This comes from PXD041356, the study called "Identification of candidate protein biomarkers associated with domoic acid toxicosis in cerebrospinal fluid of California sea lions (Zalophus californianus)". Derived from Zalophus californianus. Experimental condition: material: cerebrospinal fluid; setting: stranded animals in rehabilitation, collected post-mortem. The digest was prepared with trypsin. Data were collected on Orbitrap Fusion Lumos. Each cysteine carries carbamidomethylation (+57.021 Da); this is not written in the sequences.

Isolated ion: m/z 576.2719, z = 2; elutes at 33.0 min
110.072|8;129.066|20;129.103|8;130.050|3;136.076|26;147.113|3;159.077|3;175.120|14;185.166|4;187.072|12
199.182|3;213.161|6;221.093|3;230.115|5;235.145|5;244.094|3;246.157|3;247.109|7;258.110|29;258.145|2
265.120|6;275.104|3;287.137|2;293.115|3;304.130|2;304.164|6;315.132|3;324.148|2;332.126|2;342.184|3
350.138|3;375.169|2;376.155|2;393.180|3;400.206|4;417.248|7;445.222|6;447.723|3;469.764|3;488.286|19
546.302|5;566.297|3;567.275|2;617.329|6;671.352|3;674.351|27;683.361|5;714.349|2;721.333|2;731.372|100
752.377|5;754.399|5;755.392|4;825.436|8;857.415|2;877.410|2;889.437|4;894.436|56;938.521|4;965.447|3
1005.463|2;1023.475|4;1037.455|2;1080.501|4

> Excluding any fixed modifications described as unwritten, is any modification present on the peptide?
None.

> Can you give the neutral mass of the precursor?
M = (m/z − 1.00728) × 2 = 1150.529 Da.

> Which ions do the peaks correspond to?
175.12 is y1 | 304.16 is y2 | 417.25 is y3 | 488.29 is y4 | 617.33 is y5 | 674.35 is y6 | 731.37 is y7 | 894.44 is y8 | 447.72 is y8^2 | 1023.48 is y9 | 1080.50 is y10 | 129.07 is b2 | 258.11 is b3 | 287.14 is y2-17 | 714.35 is y7-17 | 877.41 is y8-17 | 1005.46 is y9-18 | 230.12 is a3 | 159.08 is int. GE-28 | 187.07 is int. GE | 221.09 is int. YG | 244.09 is int. GGE | 265.12 is int. EY-28 | 275.10 is int. EY-18 | 293.12 is int. EY | 315.13 is int. GGEA | 332.13 is int. GEY-18 | 350.14 is int. GEY | 136.08 is imm Y

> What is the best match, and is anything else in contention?
AGEYGGEALER
Confidence: confident